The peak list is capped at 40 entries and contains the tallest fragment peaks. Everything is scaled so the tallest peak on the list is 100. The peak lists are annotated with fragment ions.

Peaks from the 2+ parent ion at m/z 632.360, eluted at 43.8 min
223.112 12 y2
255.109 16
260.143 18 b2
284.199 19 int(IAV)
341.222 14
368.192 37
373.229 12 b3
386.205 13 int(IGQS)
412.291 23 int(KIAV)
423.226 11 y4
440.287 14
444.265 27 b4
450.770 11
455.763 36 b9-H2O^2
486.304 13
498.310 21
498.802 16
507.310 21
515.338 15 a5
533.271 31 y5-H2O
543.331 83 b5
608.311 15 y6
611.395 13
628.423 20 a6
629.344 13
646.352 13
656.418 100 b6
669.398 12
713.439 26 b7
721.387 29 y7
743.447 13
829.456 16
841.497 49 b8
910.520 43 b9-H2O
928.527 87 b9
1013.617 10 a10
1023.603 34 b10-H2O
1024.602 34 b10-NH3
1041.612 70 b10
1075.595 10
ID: MKIAVIGQSLFG - 99%
Mods: none
Bond coverage: 9 of 11
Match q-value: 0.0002
Source protein: Cytosolic 10-formyltetrahydrofolate dehydrogenase (Aldh1l1, Q8R0Y6)
Precursor neutral mass: 1262.705 Da

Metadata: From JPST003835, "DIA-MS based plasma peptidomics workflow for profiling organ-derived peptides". The origin of the sample is Mus musculus. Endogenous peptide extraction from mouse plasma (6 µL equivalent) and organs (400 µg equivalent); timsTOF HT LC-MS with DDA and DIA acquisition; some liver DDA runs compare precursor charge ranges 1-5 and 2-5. Sample conditions: material: liver; extract: endogenous peptide extract. Take into account that no protease digestion was applied to these peptides. The spectra were recorded on timsTOF HT.